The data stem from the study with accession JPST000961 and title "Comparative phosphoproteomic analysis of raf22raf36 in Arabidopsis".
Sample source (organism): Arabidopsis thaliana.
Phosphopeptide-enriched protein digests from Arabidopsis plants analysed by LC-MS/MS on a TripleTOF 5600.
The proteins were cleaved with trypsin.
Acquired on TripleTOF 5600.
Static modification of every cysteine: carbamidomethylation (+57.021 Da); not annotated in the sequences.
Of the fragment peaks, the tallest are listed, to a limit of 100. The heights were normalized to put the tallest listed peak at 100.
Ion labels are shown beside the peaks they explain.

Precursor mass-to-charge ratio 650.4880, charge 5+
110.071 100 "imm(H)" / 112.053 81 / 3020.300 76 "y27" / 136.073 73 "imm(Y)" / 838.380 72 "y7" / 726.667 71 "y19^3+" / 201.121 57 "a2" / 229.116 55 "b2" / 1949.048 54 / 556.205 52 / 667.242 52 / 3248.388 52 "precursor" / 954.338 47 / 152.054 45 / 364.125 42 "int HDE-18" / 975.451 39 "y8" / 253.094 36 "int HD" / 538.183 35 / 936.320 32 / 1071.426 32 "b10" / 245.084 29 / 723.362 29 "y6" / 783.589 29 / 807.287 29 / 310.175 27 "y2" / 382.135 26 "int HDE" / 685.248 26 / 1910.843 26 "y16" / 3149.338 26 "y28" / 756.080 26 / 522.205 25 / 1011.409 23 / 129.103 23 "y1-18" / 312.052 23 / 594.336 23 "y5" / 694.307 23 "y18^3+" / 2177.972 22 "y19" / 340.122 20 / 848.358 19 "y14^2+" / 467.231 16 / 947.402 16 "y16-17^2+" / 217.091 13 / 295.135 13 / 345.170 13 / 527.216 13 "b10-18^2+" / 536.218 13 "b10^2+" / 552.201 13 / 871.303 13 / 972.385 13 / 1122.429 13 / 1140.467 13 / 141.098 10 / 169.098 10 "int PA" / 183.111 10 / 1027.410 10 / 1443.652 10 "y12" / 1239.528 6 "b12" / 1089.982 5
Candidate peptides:
1. VEESSHDEGTPAVSQHDETTHHDEIGNYK [90%]
Mods: none | Calculated mass: 3247.3926 Da | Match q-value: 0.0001 | Precursor neutral mass: 3247.404 Da | Residues whose order the peaks leave open: E3-T10, S14-Q15, H16-D17, E18-H21, I25-N27, Y28-K29